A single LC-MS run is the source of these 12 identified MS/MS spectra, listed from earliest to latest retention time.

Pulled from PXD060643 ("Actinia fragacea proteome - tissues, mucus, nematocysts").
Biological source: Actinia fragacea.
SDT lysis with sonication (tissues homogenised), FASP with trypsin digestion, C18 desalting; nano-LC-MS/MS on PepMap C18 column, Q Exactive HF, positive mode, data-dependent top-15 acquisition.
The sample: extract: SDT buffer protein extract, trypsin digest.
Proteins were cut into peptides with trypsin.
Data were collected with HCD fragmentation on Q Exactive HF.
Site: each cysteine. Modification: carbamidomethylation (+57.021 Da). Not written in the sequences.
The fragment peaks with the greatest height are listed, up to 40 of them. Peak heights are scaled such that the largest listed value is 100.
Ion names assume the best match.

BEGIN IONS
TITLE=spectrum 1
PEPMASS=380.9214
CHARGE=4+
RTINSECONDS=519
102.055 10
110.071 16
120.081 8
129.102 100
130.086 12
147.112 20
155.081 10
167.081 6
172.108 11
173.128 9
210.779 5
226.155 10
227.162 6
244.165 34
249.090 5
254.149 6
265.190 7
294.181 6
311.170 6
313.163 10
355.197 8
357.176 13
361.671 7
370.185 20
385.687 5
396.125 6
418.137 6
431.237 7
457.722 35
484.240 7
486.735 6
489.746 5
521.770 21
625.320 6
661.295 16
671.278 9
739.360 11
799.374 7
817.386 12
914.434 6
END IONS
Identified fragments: 147.11: y1, 294.18: y2, 431.24: y3, 625.32: y5, 313.16: y5^2, 739.36: y6, 370.19: y6^2, 249.09: b2, 396.13: b3, 129.10: y1-H2O, 130.09: y1-NH3, 361.67: y6-NH3^2, 489.75: y9-H2O^2, 102.06: imm E, 110.07: imm H, 120.08: imm F
Sequence: M(ox)TM(ox)EGTVNGHHFK
ID confidence: confident
Precursor error: +1.1 ppm

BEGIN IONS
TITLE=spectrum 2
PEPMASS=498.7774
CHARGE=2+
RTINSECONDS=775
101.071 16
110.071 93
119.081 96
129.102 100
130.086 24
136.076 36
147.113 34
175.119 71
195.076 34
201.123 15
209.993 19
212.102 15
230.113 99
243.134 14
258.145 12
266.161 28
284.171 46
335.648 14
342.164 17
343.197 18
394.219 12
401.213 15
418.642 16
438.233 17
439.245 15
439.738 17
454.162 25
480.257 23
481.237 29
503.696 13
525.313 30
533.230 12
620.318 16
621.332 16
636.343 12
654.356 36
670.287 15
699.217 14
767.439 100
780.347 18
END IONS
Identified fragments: 147.11: y1, 284.17: y2, 525.31: y4, 654.36: y5, 767.44: y6, 230.11: b2, 343.20: b3, 129.10: y1-H2O, 130.09: y1-NH3, 266.16: y2-H2O, 394.22: y3-H2O, 636.34: y5-H2O, 439.25: y7-H2O^2, 439.74: y7-NH3^2, 212.10: b2-H2O, 243.13: internal LE, 101.07: imm Q, 110.07: imm H
Sequence: TQLELQHK
ID confidence: confident
Precursor error: +0.3 ppm

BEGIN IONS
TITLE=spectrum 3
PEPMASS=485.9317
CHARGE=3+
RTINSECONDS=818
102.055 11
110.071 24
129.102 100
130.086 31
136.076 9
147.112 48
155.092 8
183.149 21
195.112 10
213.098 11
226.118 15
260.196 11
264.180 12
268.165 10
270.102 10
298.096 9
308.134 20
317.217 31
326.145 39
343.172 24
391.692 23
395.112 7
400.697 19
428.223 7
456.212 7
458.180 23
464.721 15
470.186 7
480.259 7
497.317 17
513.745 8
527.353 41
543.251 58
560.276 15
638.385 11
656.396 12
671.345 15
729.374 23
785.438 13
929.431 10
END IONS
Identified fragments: 147.11: y1, 260.20: y2, 317.22: y3, 527.35: y5, 264.18: y5^2, 656.40: y6, 785.44: y7, 428.22: b4, 543.25: b5, 671.35: b6, 400.70: b7^2, 929.43: b8, 513.75: b9^2, 129.10: y1-H2O, 130.09: y1-NH3, 638.39: y6-H2O, 391.69: b7-H2O^2, 456.21: b8-H2O^2, 480.26: precursor-NH3^3, 268.17: internal PIG, 102.06: imm E
Sequence: RPSSDKEEPIGLK
ID confidence: confident
Precursor error: +0.2 ppm

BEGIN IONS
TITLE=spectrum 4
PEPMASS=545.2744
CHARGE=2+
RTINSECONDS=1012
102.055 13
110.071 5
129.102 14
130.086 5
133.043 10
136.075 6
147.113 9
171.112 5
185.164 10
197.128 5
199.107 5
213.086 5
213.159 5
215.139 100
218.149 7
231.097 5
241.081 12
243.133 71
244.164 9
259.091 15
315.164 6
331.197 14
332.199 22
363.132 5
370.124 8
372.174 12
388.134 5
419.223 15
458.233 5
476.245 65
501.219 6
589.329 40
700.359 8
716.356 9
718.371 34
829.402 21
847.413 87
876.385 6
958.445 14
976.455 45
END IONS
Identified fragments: 147.11: y1, 218.15: y2, 419.22: y4, 476.25: y5, 589.33: y6, 718.37: y7, 847.41: y8, 976.46: y9, 243.13: b2, 372.17: b3, 501.22: b4, 129.10: y1-H2O, 130.09: y1-NH3, 315.16: y3-NH3, 458.23: y5-H2O, 700.36: y7-H2O, 829.40: y8-H2O, 958.45: y9-H2O, 215.14: a2, 171.11: internal LG, 231.10: internal EE-CO, 241.08: internal EE-H2O, 259.09: internal EE, 370.12: internal EEE-H2O, 388.13: internal EEE, 102.06: imm E
Sequence: IEEELGSNAK
ID confidence: confident
Precursor error: -0.7 ppm

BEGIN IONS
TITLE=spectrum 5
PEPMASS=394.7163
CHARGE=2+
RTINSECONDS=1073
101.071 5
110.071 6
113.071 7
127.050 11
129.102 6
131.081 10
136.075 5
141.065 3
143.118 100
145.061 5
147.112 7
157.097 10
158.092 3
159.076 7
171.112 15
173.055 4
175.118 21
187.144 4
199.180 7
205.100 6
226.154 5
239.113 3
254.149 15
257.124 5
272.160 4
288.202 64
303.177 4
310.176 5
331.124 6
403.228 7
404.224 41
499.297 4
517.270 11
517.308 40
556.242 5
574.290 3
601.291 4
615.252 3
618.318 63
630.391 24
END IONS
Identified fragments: 175.12: y1, 288.20: y2, 403.23: y3, 517.27: y4, 618.32: y5, 171.11: b2, 272.16: b3, 158.09: y1-NH3, 601.29: y5-NH3, 254.15: b3-H2O, 143.12: a2, 331.12: internal TND
Sequence: GITNDIR
ID confidence: confident
Precursor error: -1.0 ppm

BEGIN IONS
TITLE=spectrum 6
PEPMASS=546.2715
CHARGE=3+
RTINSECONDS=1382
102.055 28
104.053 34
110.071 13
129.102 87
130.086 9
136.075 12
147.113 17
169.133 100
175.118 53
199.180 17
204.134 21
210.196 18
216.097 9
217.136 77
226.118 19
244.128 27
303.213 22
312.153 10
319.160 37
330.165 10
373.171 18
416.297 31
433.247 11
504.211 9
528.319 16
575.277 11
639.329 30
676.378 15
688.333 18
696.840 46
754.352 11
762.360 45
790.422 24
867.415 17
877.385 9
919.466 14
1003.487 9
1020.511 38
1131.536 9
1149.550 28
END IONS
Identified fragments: 175.12: y1, 303.21: y2, 416.30: y3, 676.38: y5, 790.42: y6, 919.47: y7, 1020.51: y8, 1149.55: y9, 575.28: y9^2, 639.33: y10^2, 696.84: y11^2, 762.36: y12^2, 1003.49: y8-NH3, 1131.54: y9-H2O, 688.33: y11-NH3^2, 217.14: a2, 244.13: internal DK, 373.17: internal DKE, 504.21: internal MDKE, 102.06: imm E, 104.05: imm M
Sequence: LMDKETENEMLKR
ID confidence: confident
Precursor error: -2.0 ppm

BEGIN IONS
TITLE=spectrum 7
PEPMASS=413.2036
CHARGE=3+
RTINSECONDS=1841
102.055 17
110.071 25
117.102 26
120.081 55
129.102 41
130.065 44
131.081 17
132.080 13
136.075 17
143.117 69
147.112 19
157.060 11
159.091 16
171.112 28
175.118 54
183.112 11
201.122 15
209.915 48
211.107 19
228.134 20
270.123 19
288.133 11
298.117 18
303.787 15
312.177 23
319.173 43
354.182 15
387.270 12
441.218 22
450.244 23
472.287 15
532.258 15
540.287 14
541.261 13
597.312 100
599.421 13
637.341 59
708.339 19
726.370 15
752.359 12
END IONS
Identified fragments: 175.12: y1, 312.18: y2, 441.22: y3, 540.29: y4, 637.34: y5, 319.17: y5^2, 752.36: y6, 171.11: b2, 143.12: a2, 102.06: imm E, 110.07: imm H, 159.09: imm W
Sequence: AVEWDPVEHR
ID confidence: confident
Precursor error: +0.2 ppm

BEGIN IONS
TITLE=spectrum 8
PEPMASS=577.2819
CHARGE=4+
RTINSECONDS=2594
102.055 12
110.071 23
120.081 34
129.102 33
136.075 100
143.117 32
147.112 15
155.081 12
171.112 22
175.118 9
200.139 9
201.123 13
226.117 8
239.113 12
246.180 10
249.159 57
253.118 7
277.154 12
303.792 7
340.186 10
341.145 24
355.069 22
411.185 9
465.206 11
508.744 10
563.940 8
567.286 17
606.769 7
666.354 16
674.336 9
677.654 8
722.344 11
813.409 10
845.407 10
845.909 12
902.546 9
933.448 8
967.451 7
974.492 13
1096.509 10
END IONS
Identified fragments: 147.11: y1, 246.18: y2, 933.45: y8, 1096.51: y9, 845.41: y14^2, 563.94: y14^3, 277.15: b2, 813.41: b8, 129.10: y1-H2O, 249.16: a2, 226.12: internal PGA, 341.15: internal PGAD, 102.06: imm E, 110.07: imm H, 136.08: imm Y, 845.91: y14^2 13C
Sequence: YIPGADPVM(ox)HLYDEEGKEVK
ID confidence: probable
Precursor error: +2.1 ppm

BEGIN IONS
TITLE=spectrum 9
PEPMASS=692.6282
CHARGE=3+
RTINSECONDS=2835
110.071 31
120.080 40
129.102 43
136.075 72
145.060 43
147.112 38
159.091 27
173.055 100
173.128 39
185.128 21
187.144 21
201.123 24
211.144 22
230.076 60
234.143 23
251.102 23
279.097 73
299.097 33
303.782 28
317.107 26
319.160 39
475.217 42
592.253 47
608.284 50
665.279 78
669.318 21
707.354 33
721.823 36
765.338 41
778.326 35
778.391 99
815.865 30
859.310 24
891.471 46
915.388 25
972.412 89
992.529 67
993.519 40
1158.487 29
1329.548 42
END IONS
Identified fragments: 147.11: y1, 319.16: y3, 592.25: y6, 778.33: y7, 915.39: y8, 972.41: y9, 1158.49: y10, 1329.55: y12, 665.28: y12^2, 721.82: y13^2, 765.34: y14^2, 815.87: y15^2, 173.06: b2, 230.08: b3, 317.11: b4, 129.10: y1-H2O, 299.10: b4-H2O, 145.06: a2, 173.13: internal SL-CO, 201.12: internal SL, 110.07: imm H, 159.09: imm W
Sequence: DGGSETSLGNWGHWSGEGDK
ID confidence: confident
Precursor error: +0.5 ppm

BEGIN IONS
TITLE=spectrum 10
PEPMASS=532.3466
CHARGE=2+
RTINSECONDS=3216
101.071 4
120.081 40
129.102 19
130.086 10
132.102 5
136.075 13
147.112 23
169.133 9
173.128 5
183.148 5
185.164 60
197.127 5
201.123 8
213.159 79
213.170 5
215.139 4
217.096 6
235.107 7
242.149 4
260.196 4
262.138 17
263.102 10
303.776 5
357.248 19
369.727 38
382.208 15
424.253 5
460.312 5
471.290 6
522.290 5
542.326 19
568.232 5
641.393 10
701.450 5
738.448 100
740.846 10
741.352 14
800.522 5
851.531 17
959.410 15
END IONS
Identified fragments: 147.11: y1, 260.20: y2, 357.25: y3, 471.29: y4, 542.33: y5, 641.39: y6, 738.45: y7, 369.73: y7^2, 851.53: y8, 213.16: b2, 129.10: y1-H2O, 130.09: y1-NH3, 185.16: a2, 169.13: internal PV-CO, 197.13: internal PV, 382.21: internal PVAN
Sequence: LVIPVANPLK
ID confidence: confident
Precursor error: -1.4 ppm

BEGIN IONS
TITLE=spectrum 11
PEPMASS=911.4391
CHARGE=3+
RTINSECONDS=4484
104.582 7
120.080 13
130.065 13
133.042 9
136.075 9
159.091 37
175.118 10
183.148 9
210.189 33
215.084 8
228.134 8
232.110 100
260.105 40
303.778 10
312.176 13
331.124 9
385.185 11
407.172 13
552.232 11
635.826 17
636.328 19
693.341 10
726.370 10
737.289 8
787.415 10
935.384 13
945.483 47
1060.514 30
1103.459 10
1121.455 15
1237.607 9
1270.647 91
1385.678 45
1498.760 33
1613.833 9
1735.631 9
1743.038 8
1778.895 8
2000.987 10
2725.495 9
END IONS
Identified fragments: 175.12: y1, 312.18: y2, 787.42: y6, 945.48: y8, 1060.51: y9, 1270.65: y11, 635.83: y11^2, 1385.68: y12, 693.34: y12^2, 1498.76: y13, 260.11: b2, 407.17: b3, 737.29: b6, 935.38: b8, 1121.46: b9, 1103.46: b9-H2O, 133.04: a1, 232.11: a2, 331.12: internal TDN, 385.19: internal PTW, 120.08: imm F, 159.09: imm W, 636.33: y11^2 13C
Sequence: CVFTDNPTWIIDPIDGTTNFIHR
ID confidence: confident
Precursor error: -4.0 ppm

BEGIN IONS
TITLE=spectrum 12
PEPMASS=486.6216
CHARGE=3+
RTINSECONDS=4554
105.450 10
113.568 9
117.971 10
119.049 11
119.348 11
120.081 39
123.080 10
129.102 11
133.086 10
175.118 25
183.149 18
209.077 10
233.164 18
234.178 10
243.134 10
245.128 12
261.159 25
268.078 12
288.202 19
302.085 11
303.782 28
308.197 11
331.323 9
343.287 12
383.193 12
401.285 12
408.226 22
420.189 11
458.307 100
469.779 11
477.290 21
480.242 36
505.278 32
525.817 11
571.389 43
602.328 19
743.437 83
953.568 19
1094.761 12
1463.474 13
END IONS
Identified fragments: 175.12: y1, 288.20: y2, 401.29: y3, 458.31: y4, 571.39: y5, 743.44: y7, 953.57: y9, 477.29: y9^2, 525.82: y10^2, 261.16: b2, 408.23: b3, 505.28: b4, 602.33: b5, 233.16: a2, 245.13: internal FP, 308.20: internal PPI, 383.19: internal PIGD, 480.24: internal PPIGD, 120.08: imm F
Sequence: IFFPPIGDLGILR
ID confidence: confident
Precursor error: -0.9 ppm